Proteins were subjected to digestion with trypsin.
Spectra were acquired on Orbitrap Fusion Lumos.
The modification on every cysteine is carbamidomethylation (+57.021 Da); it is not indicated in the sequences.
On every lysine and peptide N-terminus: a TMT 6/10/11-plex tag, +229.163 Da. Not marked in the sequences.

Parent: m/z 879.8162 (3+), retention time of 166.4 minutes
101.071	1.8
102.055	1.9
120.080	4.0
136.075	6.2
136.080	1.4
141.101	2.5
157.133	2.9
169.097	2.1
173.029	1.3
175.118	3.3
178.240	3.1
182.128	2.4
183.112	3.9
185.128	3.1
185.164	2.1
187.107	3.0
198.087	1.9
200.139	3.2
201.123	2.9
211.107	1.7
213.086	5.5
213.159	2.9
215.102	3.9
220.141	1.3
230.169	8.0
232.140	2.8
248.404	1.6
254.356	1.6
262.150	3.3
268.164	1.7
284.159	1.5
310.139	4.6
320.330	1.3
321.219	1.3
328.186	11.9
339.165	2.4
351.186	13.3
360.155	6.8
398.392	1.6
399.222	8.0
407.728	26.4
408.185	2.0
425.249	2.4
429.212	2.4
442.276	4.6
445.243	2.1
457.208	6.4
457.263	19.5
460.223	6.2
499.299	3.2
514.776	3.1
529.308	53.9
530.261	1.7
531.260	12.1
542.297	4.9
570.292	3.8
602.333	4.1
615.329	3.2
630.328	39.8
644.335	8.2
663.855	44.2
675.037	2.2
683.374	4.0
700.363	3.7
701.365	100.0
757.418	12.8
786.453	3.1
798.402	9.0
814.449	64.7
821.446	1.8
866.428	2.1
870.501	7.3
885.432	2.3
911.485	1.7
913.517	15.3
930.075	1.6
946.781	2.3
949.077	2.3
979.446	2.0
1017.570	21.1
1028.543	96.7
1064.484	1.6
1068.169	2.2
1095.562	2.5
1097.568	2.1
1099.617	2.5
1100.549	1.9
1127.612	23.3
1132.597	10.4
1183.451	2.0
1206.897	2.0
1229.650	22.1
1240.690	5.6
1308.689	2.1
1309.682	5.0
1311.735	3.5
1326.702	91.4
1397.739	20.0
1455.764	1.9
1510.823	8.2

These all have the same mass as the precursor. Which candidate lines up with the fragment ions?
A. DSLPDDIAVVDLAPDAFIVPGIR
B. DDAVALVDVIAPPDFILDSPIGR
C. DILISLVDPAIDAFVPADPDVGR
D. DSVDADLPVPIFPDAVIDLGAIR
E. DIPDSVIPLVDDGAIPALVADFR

Choose B, DDAVALVDVIAPPDFILDSPIGR. Per candidate, the matched b and y ions number 2 for A, 25 for B, 2 for C, 1 for D and 1 for E.

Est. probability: 99%
Fragment assignments:
ion	m/z
b5	701.365
b8	1028.543
y12	1326.702
b6	814.449
y5	529.308
y12++	663.855
b4	630.328
b9	1127.612
y11	1229.650
y9	1017.570
y13	1397.739
b7	913.517
y7	757.418
b3	531.260
internal LVD	328.186
y10	1132.597
y14	1510.823
y6	644.335
internal ALVD	399.222
intact tag	230.169
y8	870.501
internal PDF	360.155
internal PPDF	457.208
b2	460.223
b10	1240.690
internal PD	213.086
y12-NH3	1309.682
internal PPD	310.139
y4	442.276
a4	602.333
internal PPDFIL	683.374
immonium F	120.080
internal VD	215.102
internal PPDFI	570.292
b11	1311.735
y1	175.118
y11++	615.329
internal AL	185.128
a6	786.453
internal VD-CO	187.107
internal LV	213.159
internal AL-CO	157.133
y2	232.140
a9	1099.617
internal AP-CO	141.101
y4-NH3	425.249
internal AP	169.097
internal LV-CO	185.164
y12-H2O	1308.689
internal PIG	268.164